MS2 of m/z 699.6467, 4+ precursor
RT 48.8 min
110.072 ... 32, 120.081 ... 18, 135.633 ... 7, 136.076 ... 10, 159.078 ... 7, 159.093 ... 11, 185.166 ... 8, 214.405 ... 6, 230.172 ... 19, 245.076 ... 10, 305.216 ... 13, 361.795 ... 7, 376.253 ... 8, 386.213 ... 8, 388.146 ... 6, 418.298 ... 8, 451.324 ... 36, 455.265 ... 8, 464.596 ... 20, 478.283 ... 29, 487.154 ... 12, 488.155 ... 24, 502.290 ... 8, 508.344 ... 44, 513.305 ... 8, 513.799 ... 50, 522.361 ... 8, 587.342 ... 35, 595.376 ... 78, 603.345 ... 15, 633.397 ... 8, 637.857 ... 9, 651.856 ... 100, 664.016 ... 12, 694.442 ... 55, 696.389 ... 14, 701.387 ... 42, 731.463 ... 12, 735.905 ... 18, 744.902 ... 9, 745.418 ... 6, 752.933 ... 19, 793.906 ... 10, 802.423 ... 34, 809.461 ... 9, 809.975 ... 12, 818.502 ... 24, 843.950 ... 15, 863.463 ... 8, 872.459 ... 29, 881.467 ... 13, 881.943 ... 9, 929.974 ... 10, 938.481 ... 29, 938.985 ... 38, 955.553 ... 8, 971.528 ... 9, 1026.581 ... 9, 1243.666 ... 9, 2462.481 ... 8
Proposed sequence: [TMTpro]-LLEASHAFEVSDTGNLIVSGK[TMTpro] - 99%
Modifications: a TMTpro tag on the N-terminus and a TMTpro tag on K21
Calculated monoisotopic mass: 2794.5362 Da
Intensity explained: 70%
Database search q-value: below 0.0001
From protein: Fatty acid synthase (Fasn, P19096)
Order taken from the database: L2-A4, T13-G14
Interpreted peaks:
y1	451.324
y2	508.344
y3	595.376
y4	694.442
b1	418.298
b4	731.463
b5	818.502
b6	955.553
b6++	478.283
b7	1026.581
b7++	513.799
b8++	587.342
b9++	651.856
b10++	701.387
b11++	744.902
b12++	802.423
b14++	881.467
b15++	938.481
b11-H2O++	735.905
b13-H2O++	843.950
b14-H2O++	872.459
b15-NH3++	929.974
internal AS	159.078
internal DTGN	388.146
imm H	110.072
imm F	120.081
tag ion	305.216
b15++ iso1	938.985

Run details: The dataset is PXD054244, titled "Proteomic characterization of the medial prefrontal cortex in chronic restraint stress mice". Taxon: Mus musculus. Experimental condition: material: medial prefrontal cortex. The enzyme used for digestion was trypsin. Instrument = Orbitrap Fusion Lumos.